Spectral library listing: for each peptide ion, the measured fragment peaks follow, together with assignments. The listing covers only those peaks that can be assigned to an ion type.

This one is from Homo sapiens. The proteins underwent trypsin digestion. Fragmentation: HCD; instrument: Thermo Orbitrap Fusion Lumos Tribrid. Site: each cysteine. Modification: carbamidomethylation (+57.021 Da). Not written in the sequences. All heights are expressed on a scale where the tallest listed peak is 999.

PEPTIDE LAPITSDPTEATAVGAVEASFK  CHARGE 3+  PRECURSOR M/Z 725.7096
- 120.08, 73 "Imm-F"
- 147.11, 80 "y1"
- 157.13, 103 "a2"
- 183.15, 241 "PI-CO internal"
- 185.13, 80 "b2"
- 211.14, 123 "PI internal"
- 228.13, 69 "AVG internal"
- 282.18, 63 "b3"
- 294.18, 161 "y2"
- 312.19, 79 "PIT internal"
- 381.21, 200 "y3"
- 399.19, 66 "PTEA internal"
- 452.25, 228 "y4"
- 514.25, 396 "PITSD internal"
- 581.29, 232 "y5"
- 680.36, 204 "y6"
- 751.40, 212 "y7"
- 808.42, 999 "y8"
- 907.49, 425 "y9"
- 978.52, 161 "y10"
- 1079.57, 96 "y11"
Probability: 0.99

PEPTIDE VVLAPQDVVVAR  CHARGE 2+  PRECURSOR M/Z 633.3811
- 171.15, 590 "a2"
- 175.12, 327 "y1"
- 199.14, 708 "b2"
- 312.23, 307 "b3"
- 442.25, 553 "y8++"
- 543.36, 212 "y5"
- 658.39, 379 "y6"
- 883.50, 999 "y8"
- 954.53, 299 "y9"
- 1067.62, 192 "y10"
Probability: 0.99

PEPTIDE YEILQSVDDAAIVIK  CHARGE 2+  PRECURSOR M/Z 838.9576
- 129.10, 70 "y1-H2O"
- 136.08, 289 "Imm-Y"
- 147.11, 87 "y1"
- 216.10, 48 "QS internal"
- 242.15, 47 "LQ internal"
- 260.20, 112 "y2"
- 265.12, 465 "a2"
- 293.11, 999 "b2"
- 355.24, 58 "ILQ internal"
- 359.27, 104 "y3"
- 373.14, 155 "DDAA internal"
- 406.20, 241 "b3"
- 472.35, 86 "y4"
- 543.39, 94 "y5"
- 614.42, 58 "y6"
- 844.48, 85 "y8"
- 1030.57, 136 "y10"
- 1141.63, 69 "y11-NH3"
- 1158.64, 47 "y11"
- 1271.73, 56 "y12"
Probability: 0.99

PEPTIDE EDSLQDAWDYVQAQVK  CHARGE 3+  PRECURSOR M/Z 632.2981
- 129.10, 127 "y1-H2O"
- 136.08, 999 "Imm-Y"
- 147.11, 234 "y1"
- 159.09, 870 "Imm-W"
- 200.10, 162 "QA internal"
- 227.07, 133 "b2-H2O"
- 228.13, 133 "VQ internal"
- 242.15, 126 "LQ internal"
- 244.09, 190 "QD internal"
- 246.18, 206 "y2"
- 299.17, 126 "VQA internal"
- 302.11, 132 "WD internal"
- 314.10, 171 "b3-H2O"
- 328.16, 209 "QAQ internal"
- 332.11, 154 "b3"
- 357.22, 130 "y3-NH3"
- 374.24, 148 "y3"
- 427.18, 165 "b4-H2O"
- 427.23, 147 "VQAQ internal"
- 445.28, 411 "y4"
- 556.31, 338 "y5-NH3"
- 573.34, 681 "y5"
- 670.27, 168 "b6-H2O"
- 672.40, 481 "y6"
- 688.28, 141 "b6"
- 835.47, 369 "y7"
- 950.49, 367 "y8"
Probability: 0.99

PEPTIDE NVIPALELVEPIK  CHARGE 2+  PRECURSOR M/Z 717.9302
- 141.10, 111 "PA-CO internal"
- 147.11, 44 "y1"
- 169.10, 177 "PA internal"
- 183.15, 43 "IP-CO internal"
- 186.12, 999 "a2"
- 211.14, 34 "IP internal"
- 214.12, 588 "b2"
- 243.13, 34 "LE internal"
- 282.18, 114 "IPA internal"
- 309.19, 37 "b3-H2O"
- 310.17, 26 "b3-NH3"
- 327.20, 161 "b3"
- 342.20, 22 "ELV internal"
- 356.22, 25 "LEL internal"
- 357.25, 209 "y3"
- 411.22, 225 "PALE internal"
- 468.28, 113 "y4-H2O"
- 486.29, 97 "y4"
- 524.31, 218 "PALEL internal"
- 554.83, 53 "y10++"
- 585.36, 72 "y5"
- 623.37, 116 "PALELV internal"
- 698.44, 72 "y6"
- 827.48, 75 "y7"
- 940.57, 86 "y8"
- 1011.60, 70 "y9"
- 1108.66, 338 "y10"
- 1221.74, 29 "y11"
Probability: 0.99